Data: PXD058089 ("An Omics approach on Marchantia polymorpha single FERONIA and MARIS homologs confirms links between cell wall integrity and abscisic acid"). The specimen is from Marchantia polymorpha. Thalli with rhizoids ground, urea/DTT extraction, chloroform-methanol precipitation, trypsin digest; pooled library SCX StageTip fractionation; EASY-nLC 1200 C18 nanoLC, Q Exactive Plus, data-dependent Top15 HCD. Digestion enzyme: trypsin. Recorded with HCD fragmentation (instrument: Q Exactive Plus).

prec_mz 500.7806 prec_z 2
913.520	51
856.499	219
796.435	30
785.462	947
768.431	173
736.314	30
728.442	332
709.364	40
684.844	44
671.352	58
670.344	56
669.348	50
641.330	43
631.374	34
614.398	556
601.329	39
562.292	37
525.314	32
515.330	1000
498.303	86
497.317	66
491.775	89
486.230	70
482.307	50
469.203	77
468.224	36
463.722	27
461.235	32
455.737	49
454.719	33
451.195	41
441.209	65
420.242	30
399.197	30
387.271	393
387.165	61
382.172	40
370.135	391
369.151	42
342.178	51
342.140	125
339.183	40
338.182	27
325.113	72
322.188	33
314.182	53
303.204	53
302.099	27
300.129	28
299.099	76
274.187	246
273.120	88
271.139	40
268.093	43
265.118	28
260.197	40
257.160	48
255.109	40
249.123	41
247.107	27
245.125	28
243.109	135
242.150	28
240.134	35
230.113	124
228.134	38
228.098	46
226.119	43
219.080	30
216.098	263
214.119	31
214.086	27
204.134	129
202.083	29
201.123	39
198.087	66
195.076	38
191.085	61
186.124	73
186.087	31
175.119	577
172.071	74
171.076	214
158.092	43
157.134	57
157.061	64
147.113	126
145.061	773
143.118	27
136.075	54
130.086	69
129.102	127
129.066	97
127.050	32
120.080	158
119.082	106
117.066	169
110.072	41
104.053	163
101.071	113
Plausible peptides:
- SGAGNVQLVR (firm)
PTMs: none
Calculated mass: 999.5461 Da
Error: +0.5 ppm
Backbone bonds with an ion: 9 of 9
Source protein: Plastid lipid-associated protein/fibrillin conserved domain-containing protein (AXG93_2471s1070, A0A176W130)
Residues: 42-51
Protein's organism: Marchantia polymorpha
Precursor neutral mass: 999.547 Da
Peaks accounted for: y4 = 515.330, y7 = 785.462, b2 = 145.061, y1 = 175.119, y5 = 614.398, y3 = 387.271, b5-NH3 = 370.135, y6 = 728.442, b3 = 216.098, y2 = 274.187, y8 = 856.499, y7-NH3 = 768.431, a2 = 117.066, int AGN = 243.109, Q immonium = 101.071, int GA = 129.066, prec-H2O^2+ = 491.775, b4 = 273.120, y4-NH3 = 498.303, b6-NH3 = 469.203, int GN = 172.071, int NV-CO = 186.124, b6 = 486.230, b3-H2O = 198.087, y4-H2O = 497.317, b5 = 387.165, y9 = 913.520, int NVQ = 342.178, y2-NH3 = 257.160, y1-NH3 = 158.092, b5-H2O = 369.151, int GNV = 271.139, b8-H2O = 709.364, b4-H2O = 255.109, int VQ = 228.134, b6-H2O = 468.224, b2-H2O = 127.050, int GAG = 186.087, int NV = 214.119, int GNVQ = 399.197, y8-NH3^2+ = 420.242, a4 = 245.125, int QL = 242.150, int GAGN = 300.129